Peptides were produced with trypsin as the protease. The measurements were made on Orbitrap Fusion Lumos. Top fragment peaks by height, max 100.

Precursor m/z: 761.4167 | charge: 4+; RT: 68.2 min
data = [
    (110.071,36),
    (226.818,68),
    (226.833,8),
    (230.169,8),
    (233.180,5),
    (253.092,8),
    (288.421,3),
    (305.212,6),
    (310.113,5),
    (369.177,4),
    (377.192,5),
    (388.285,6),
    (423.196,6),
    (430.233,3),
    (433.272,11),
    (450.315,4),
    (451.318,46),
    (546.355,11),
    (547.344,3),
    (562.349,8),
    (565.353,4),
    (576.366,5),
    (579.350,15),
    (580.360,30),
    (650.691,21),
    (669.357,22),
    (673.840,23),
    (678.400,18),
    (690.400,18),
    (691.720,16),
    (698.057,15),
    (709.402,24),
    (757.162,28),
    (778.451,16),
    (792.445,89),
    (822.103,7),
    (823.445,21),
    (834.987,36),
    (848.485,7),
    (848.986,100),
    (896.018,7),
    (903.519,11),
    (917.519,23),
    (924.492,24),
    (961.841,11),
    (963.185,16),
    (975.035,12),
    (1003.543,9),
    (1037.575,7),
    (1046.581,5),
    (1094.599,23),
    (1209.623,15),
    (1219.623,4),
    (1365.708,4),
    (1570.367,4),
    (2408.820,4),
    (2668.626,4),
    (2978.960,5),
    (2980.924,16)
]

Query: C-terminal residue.
Residue: lysine (K).

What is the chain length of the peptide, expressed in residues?
Residue count: 21.

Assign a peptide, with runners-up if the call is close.
1. [TMTpro]-QILENVRPTPMIHN[Deamidated]GLTNEEK[TMTpro]: secure

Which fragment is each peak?
451.318,y1+ +K[TMTpro]
580.360,y2+ +E
709.402,y3+ +E
823.445,y4+ +N
924.492,y5+ +T
1037.575,y6+ +L
1094.599,y7+ +G
1209.623,y8+ +N[Deamidated]
673.840,y9++ +H
433.272,b1+ +[TMTpro]-Q
546.355,b2+ +I
579.350,b7++
678.400,b9++ +PT
792.445,b11++ +PM
848.986,b12++ +I
917.519,b13++ +H
975.035,b14++ +N[Deamidated]
1003.543,b15++ +G
669.357,b15+++
562.349,y2-H2O+
757.162,p-NH3++++
253.092,int HN[Deamidated]
310.113,int HN[Deamidated]G
423.196,int IHN[Deamidated]G
110.071,imm H
305.212,intact tag

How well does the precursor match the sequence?
Theoretical m/z = 761.4189, thus error = -2.9 ppm.

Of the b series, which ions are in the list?
b1, b2, b7, b9, b11, b12, b13, b14 and b15.